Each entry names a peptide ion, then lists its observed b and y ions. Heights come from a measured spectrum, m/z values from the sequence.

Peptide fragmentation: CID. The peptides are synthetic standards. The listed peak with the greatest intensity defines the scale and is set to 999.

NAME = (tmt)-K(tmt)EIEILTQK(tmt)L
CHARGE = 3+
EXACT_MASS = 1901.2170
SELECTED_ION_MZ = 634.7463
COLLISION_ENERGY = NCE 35
# peak_mz,Abundance,Annotation
294.218,31,b1 2+
358.739,271,b2 2+
415.281,167,b3 2+
479.802,999,b4 2+
489.360,208,y2
536.344,853,b5 2+
587.428,42,b1
592.886,468,b6 2+
593.884,385,y8 2+
617.418,187,y3
643.410,114,b7 2+
707.440,156,b8 2+
716.471,31,b2
718.466,468,y4
829.555,21,b3
831.550,229,y5
944.634,114,y6
958.597,62,b4
1071.681,42,b5
1073.677,73,y7
1184.766,31,b6
1186.761,42,y8
1285.813,10,b7

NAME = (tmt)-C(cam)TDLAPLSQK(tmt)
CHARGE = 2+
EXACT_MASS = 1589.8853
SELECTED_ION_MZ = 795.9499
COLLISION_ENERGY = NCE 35
# peak_mz,Abundance,Annotation
376.276,140,y1
390.201,90,b1
491.249,50,b2
504.334,80,y2
591.366,190,y3
606.275,999,b3
704.450,30,y4
719.360,589,b4
790.397,30,b5
801.503,330,y5
872.540,260,y6
887.449,30,b6
985.624,589,y7
1000.534,80,b7
1087.566,60,b8
1100.651,90,y8
1201.699,100,y9
1215.624,60,b9

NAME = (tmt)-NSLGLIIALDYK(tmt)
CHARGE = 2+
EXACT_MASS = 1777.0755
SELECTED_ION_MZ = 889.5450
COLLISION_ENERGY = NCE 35
# peak_mz,Abundance,Annotation
344.213,80,b1
376.276,200,y1
431.245,130,b2
476.289,10,y6 2+
532.831,10,y7 2+
539.339,999,y2
544.329,160,b3
601.351,260,b4
617.884,20,y9 2+
654.366,210,y3
674.426,20,y10 2+
714.435,490,b5
717.942,20,y11 2+
767.450,210,y4
827.519,579,b6
838.487,460,y5
940.603,370,b7
951.571,430,y6
1011.640,250,b8
1064.655,290,y7
1124.724,120,b9
1177.739,70,y8
1234.761,260,y9
1239.751,619,b10
1347.845,80,y10
1402.814,60,b11
1434.877,80,y11

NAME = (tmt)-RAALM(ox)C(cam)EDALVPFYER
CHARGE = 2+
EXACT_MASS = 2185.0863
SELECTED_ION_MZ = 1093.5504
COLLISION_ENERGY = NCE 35
# peak_mz,Abundance,Annotation
386.271,20,b1
528.346,10,b3
596.786,20,b8 2+
632.305,10,b9 2+
641.430,20,b4
688.847,20,b10 2+
711.346,170,y5
738.381,20,b11 2+
788.465,20,b5
810.414,40,y6
829.881,10,y13 2+
860.442,10,b13 2+
865.400,20,y14 2+
923.499,30,y7
941.973,30,b14 2+
994.536,999,y8
1006.495,50,b15 2+
1077.538,50,b7
1109.563,90,y9
1192.565,519,b8
1238.605,20,y10
1263.602,20,b9
1376.686,30,b10
1398.636,30,y11
1475.755,160,b11
1729.792,10,y14
1800.829,30,y15

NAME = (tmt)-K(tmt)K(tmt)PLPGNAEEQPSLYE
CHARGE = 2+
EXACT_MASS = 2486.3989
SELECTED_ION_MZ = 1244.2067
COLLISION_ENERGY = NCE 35
# peak_mz,Abundance,Annotation
587.428,40,b1
608.293,70,y5
736.351,10,y6
747.492,70,b8 2+
812.013,140,b9 2+
876.535,310,b10 2+
940.564,999,b11 2+
944.686,250,b2
989.090,60,b12 2+
1032.606,280,b13 2+
1041.739,30,b3
1089.148,380,b14 2+
1154.823,440,b4
1170.680,619,b15 2+
1179.516,60,y10
1308.897,20,b6
1333.591,140,y12
1422.940,50,b7
1493.977,30,b8
1543.728,50,y14
1623.020,50,b9
1752.062,100,b10
1880.121,160,b11
1900.985,30,y15

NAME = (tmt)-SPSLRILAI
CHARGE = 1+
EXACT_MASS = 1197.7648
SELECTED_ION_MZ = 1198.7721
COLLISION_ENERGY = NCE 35
# peak_mz,Abundance,Annotation
501.287,50,b3
585.408,60,y5
614.371,80,b4
698.492,90,y6
770.472,450,b5
785.524,20,y7
882.577,350,y8
883.556,130,b6
996.640,190,b7
1067.677,999,b8

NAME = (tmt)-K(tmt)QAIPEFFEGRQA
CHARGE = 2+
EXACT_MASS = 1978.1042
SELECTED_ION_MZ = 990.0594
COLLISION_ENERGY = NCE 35
# peak_mz,Abundance,Annotation
374.215,20,y3
431.236,150,y4
560.279,50,y5
563.355,30,b6 2+
587.428,260,b1
597.301,10,y10 2+
636.889,70,b7 2+
696.849,10,y12 2+
707.347,70,y6
710.424,60,b8 2+
715.487,250,b2
774.945,90,b9 2+
786.524,729,b3
803.456,70,b10 2+
854.416,350,y7
881.506,490,b11 2+
899.608,909,b4
945.536,330,b12 2+
1080.511,999,y9
1125.703,280,b6
1193.595,150,y10
1264.632,150,y11
1272.772,60,b7
1392.691,180,y12
1419.840,50,b8
1548.883,180,b9
1605.904,20,b10

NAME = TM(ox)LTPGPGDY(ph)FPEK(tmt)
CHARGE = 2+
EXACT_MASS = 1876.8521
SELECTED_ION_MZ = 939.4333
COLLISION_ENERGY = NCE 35
# peak_mz,Abundance,Annotation
362.174,20,b3
376.276,30,y1
463.222,50,b4
602.371,60,y3
617.296,30,b6
631.289,40,y8 2+
659.800,20,y9 2+
708.326,999,y10 2+
714.349,10,b7
749.440,40,y4
758.850,140,y11 2+
815.392,40,y12 2+
886.398,90,b9
888.909,10,y13 2+
992.469,60,y5
1107.496,20,y6
1129.427,20,b10
1164.518,10,y7
1261.570,50,y8
1276.496,20,b11
1318.592,40,y9
1415.645,290,y10
1516.692,10,y11

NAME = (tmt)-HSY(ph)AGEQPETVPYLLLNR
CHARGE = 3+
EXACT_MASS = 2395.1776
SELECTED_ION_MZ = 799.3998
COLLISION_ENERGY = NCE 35
# peak_mz,Abundance,Annotation
289.162,10,y2
367.229,10,b1
384.668,10,b4 2+
402.246,50,y3
413.178,10,b5 2+
444.769,50,y7 2+
477.700,50,b6 2+
494.303,10,y8 2+
515.330,60,y4
541.729,240,b7 2+
590.255,20,b8 2+
628.414,30,y5
654.777,160,b9 2+
657.874,659,y11 2+
697.291,80,b3
705.300,70,b10 2+
721.904,50,y12 2+
754.835,190,b11 2+
768.328,50,b4
786.425,30,y13 2+
791.477,20,y6
825.349,20,b5
884.893,20,b13 2+
888.530,999,y7
941.435,70,b14 2+
954.392,90,b6
987.599,90,y8
997.977,110,b15 2+
1054.519,60,b16 2+
1082.451,490,b7
1088.646,90,y9
1111.540,20,b17 2+
1217.689,10,y10
1314.742,140,y11
1508.662,30,b11

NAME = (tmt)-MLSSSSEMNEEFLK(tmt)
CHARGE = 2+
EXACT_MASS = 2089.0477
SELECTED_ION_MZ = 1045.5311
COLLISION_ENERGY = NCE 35
# peak_mz,Abundance,Annotation
361.211,333,b1
376.276,777,y1
474.295,444,b2
489.360,389,y2
561.327,333,b3
636.428,555,y3
648.359,278,b4
721.855,222,y10 2+
735.391,278,b5
765.471,444,y4
822.423,222,b6
894.513,222,y5
951.465,999,b7
1008.556,444,y6
1082.506,278,b8
1139.597,721,y7
1196.549,333,b9
1268.639,222,y8
1325.591,444,b10
1355.671,389,y9
1442.703,333,y10
1454.634,500,b11
1529.735,389,y11
1601.703,444,b12
1616.768,555,y12
1714.786,444,b13
1729.852,333,y13

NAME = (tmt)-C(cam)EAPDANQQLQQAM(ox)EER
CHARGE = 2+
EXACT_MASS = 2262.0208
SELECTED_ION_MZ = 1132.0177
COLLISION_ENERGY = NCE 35
# peak_mz,Abundance,Annotation
390.201,90,b1
433.204,20,y3
519.243,350,b2
580.240,10,y4
590.281,420,b3
651.277,30,y5
687.333,10,b4
779.335,40,y6
802.360,999,b5
837.381,10,y14 2+
873.397,90,b6
907.394,70,y7
987.440,110,b7
1020.478,70,y8
1115.499,80,b8
1148.536,40,y9
1243.557,130,b9
1276.595,50,y10
1356.641,170,b10
1390.638,60,y11
1461.675,539,y12
1484.700,150,b11
1576.702,20,y13
1612.759,100,b12
1673.755,250,y14
1683.796,80,b13
1744.792,140,y15
1830.831,10,b14
1873.834,30,y16
1959.874,20,b15